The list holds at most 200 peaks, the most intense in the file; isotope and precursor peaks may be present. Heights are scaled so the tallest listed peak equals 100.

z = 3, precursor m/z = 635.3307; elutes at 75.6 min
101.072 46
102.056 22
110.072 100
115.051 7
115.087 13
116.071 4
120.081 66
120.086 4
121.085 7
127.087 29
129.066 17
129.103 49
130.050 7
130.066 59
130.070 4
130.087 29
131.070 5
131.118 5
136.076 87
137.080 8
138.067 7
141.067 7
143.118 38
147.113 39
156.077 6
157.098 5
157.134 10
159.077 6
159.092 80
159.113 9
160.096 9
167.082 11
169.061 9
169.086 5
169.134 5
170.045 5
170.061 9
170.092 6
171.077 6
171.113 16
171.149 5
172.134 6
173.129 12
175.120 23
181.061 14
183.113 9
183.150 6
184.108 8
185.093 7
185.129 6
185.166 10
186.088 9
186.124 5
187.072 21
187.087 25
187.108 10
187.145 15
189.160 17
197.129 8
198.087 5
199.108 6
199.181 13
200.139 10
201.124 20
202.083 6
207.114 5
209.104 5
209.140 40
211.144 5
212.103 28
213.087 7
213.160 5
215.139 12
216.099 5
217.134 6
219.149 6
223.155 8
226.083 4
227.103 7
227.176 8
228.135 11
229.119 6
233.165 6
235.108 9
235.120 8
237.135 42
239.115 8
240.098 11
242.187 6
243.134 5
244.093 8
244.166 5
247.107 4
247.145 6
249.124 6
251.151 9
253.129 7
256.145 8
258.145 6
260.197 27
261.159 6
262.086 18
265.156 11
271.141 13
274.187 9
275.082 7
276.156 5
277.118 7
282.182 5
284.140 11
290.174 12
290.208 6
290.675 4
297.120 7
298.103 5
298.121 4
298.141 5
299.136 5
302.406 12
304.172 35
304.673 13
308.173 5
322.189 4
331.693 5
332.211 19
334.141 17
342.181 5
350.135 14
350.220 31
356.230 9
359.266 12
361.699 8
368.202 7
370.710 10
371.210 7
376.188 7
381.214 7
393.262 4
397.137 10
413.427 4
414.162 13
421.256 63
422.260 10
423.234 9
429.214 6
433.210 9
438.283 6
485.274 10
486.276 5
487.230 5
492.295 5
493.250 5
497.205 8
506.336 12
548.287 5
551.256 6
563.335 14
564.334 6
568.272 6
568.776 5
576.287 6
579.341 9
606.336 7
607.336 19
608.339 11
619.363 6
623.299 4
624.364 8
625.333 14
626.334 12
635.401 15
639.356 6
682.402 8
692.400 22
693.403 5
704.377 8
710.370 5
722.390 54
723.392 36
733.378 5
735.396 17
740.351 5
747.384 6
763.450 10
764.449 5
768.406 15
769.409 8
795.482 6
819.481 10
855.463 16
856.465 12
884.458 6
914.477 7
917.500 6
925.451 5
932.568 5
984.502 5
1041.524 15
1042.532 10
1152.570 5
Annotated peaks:
147.11 y1
260.20 y2
359.27 y3
506.34 y4
692.40 y6
855.46 y7
984.50 y8
1041.52 y9
237.14 b2
350.22 b3
421.26 b4
607.34 b5
304.17 b5++
735.40 b6
368.20 b6++
129.10 y1-H2O
130.09 y1-NH3
242.19 y2-H2O
1152.57 y10-NH3
576.29 y10-H2O++
332.21 b3-H2O
209.14 a2
393.26 a4
579.34 a5
157.13 int. IA-CO
159.08 int. GE-CO
169.06 int. GE-H2O
185.13 int. IA
185.17 int. VI-CO
186.09 int. QG
187.07 int. GE
213.16 int. VI
219.15 int. FV-CO
247.15 int. FV
249.12 int. EF-CO
277.12 int. EF
334.14 int. GEF
350.14 int. GEY
371.21 int. IAW
376.19 int. EFV
433.21 int. GEFV
497.21 int. YGEF
101.07 imm(Q)
102.06 imm(E)
110.07 imm(H)
120.08 imm(F)
136.08 imm(Y)
159.09 imm(W)
121.09 imm(F) 13C
137.08 imm(Y) 13C
160.10 imm(W) 13C
304.67 b5++ 13C
422.26 b4 13C
608.34 b5 13C
693.40 y6 13C
856.47 y7 13C
1042.53 y9 13C
Sequences that fit:
1) HVIAWQQGEYGEFVIK (prob. 99%)
Modifications: none
Mass error: +3.9 ppm
Intensity explained: 47%
Bond coverage: 13 of 15
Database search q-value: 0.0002
Precursor neutral mass: 1902.970 Da

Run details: Species of origin: Homo sapiens. Sample details: strain: U2OS; material: cells; treatment: MG132 (proteasome inhibitor); dose: 10 µM; time: 4 h; medium: DMEM with 10% fetal bovine serum; extract: diGly (K-ε-GG) antibody enrichment; fraction: pool P1. Proteolytic enzyme: trypsin. Recorded with HCD fragmentation (instrument: Q Exactive).